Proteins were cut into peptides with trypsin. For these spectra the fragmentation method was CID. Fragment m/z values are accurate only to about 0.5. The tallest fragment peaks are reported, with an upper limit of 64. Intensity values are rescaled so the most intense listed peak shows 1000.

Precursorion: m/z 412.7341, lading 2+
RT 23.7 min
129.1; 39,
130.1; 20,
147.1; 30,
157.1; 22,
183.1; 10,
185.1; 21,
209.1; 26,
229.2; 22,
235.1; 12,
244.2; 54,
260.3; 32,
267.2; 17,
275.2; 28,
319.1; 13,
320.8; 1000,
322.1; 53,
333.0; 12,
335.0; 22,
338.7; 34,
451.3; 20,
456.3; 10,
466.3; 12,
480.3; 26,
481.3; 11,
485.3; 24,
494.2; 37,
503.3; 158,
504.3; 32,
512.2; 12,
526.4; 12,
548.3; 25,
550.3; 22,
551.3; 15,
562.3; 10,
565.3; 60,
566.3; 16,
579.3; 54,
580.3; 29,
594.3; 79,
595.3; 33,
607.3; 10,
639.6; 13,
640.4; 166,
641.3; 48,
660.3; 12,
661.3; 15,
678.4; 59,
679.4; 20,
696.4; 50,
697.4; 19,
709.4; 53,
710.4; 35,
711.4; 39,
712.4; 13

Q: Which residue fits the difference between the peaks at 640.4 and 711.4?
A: With a residue mass of 71.0, alanine (A) matches the gap of 71.0.

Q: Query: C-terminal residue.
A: Lysine, i.e. K.

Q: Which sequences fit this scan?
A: {"LAHEVGAK": "near certain, 99%"}

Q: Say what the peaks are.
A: 320.8 (y6++), 640.4 (y6), 503.3 (y5), 678.4 (b7), 322.1 (b3), 641.3 (y6 M+1), 711.4 (y7), 129.1 (y1-H2O), 504.3 (y5 M+1), 147.1 (y1), 275.2 (y3), 485.3 (y5-H2O), 550.3 (b5), 157.1 (a2), 185.1 (b2), 679.4 (b7 M+1), 712.4 (y7 M+1)

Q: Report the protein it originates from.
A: Cysteine desulfurase (AZI85_11855, A0A150WC98, Bdellovibrio bacteriovorus), residues 192 to 199; number of other genes with the same peptide: 3.